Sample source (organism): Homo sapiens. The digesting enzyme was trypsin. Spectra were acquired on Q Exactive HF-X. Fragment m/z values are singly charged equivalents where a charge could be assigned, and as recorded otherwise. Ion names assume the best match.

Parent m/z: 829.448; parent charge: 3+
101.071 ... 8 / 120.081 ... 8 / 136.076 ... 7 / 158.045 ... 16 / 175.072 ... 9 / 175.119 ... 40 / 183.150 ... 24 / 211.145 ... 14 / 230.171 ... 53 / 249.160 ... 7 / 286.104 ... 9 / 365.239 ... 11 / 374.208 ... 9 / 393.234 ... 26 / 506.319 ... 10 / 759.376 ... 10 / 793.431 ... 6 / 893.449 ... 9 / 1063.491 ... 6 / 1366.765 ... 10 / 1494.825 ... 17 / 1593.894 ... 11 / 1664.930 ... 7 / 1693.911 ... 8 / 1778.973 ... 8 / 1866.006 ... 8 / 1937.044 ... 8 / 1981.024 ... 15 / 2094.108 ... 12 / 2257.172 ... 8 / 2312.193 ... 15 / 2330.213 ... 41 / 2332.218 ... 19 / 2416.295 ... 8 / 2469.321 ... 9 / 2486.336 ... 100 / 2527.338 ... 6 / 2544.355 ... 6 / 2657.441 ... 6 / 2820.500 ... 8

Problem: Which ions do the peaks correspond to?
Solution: {"101.071": "imm Q", "120.081": "imm F", "136.076": "imm Y", "175.119": "y1", "230.171": "tag ion", "365.239": "a1", "393.234": "b1", "506.319": "b2", "793.431": "b5", "893.449": "y8", "1366.765": "b8", "1494.825": "b9", "1593.894": "b10", "1664.930": "b11", "1693.911": "y13", "1778.973": "b12", "1866.006": "b13", "1937.044": "b14", "1981.024": "y16", "2094.108": "y17", "2486.336": "precursor"}

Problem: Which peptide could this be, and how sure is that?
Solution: {"[TMT6plex]-YITGESK[TMT6plex]EQVANSAFVER": 0.99}